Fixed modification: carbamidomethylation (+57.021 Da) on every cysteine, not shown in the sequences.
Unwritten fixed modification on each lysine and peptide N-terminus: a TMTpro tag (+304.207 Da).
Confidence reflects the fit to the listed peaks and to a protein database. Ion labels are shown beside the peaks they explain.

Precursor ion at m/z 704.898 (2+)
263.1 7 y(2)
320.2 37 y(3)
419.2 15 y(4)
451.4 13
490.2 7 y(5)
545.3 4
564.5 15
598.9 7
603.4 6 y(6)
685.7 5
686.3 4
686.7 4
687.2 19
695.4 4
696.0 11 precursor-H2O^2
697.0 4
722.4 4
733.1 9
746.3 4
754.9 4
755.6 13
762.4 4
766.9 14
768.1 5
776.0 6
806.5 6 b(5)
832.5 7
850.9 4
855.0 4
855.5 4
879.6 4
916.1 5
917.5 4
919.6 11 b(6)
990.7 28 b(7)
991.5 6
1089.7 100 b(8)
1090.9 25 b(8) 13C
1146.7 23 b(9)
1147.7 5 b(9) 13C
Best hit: LMSGILAVGPM[Oxidation]
Chance of being right: 0.99
Chemical formula: C56[13C]7H110N12[15N]2O17S2
Matched intensity: 61%
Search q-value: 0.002
Observed mass: 1407.781 Da
Specificity: one end was not made by the enzyme
Residues the ladder does not order: L1-I5, P10-M11

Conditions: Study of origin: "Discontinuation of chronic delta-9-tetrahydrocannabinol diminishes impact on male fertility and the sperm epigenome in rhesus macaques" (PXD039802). Organism(s): Macaca mulatta. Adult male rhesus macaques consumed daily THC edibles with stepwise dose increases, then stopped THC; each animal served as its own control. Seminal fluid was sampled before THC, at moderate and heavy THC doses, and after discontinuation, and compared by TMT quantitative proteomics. Sample details: run type: fraction series; material: seminal fluid; mixed conditions: pre-THC, moderate THC, heavy THC and post-discontinuation samples plus pooled reference. The peptides result from digestion with trypsin. The instrument was Orbitrap Fusion. Fragment masses are of low resolution, good to about 0.5 m/z.